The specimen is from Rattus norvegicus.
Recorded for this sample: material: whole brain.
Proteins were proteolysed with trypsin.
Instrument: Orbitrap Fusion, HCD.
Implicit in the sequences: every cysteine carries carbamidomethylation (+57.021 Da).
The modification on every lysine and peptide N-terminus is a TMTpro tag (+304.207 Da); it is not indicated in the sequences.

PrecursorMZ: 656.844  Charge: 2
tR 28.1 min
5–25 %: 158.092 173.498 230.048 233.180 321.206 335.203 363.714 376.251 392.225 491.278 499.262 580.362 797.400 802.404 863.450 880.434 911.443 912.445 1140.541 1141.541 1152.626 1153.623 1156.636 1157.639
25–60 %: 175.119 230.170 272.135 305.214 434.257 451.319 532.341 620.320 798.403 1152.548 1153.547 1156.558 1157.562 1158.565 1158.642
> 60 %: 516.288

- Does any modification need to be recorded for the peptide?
  Modifications to report: none.

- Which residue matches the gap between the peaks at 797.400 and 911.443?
  That is a gap of 114.043, so it matches asparagine (N) (residue mass 114.043).

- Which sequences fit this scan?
  EFTDNINR, 98%

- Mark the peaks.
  {"y1-17": 158.09, "y1": 175.12, "y2-17": 272.14, "cleaved tag": 305.21, "b1": 434.26, "y4-17": 499.26, "y4": 516.29, "b4": 797.40, "b5": 911.44}

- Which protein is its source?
  Iron-sulfur cluster co-chaperone protein HscB (Hscb, D3ZME7), residues 193 to 200.

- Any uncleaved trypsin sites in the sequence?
  Missed cleavages: none.

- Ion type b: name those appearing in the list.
  b1, b4 and b5.